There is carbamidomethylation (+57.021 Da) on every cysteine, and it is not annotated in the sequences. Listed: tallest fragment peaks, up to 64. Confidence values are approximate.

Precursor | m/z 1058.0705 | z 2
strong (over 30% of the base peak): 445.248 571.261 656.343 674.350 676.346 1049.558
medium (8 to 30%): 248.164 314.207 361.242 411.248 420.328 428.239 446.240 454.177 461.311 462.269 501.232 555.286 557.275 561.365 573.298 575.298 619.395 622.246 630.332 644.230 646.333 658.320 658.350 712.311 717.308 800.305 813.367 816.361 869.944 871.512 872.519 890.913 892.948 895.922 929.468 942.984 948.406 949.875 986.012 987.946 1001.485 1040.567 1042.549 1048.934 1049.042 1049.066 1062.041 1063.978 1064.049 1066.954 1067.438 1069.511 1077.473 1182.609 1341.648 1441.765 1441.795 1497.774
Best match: IVMTQTPASVSEPVGGTVTIK (confidence 55%)
Neutral mass: 2114.126 Da
Assignments: internal-VTI at 314.207 | y3 at 361.242 | b4 at 445.248 | b5-H2O at 555.286 | y5 at 561.365 | b5 at 573.298 | b6-H2O at 656.343 | b6 at 674.350 | y9 at 871.512 | b9 at 929.468 | y19-H2O^2 at 942.984 | prec-H2O^2 at 1049.066 | prec-NH3^2 at 1049.558 | b13 at 1341.648 | y15 at 1441.795 | b15 at 1497.774

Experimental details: The sample was sourced from Homo sapiens. Sample conditions: strain: NCI-H295R; treatment: control IgG pull-down; extract: immunoprecipitation. The proteins were cleaved with trypsin. Spectra from Bruker Daltonics timsTOF series.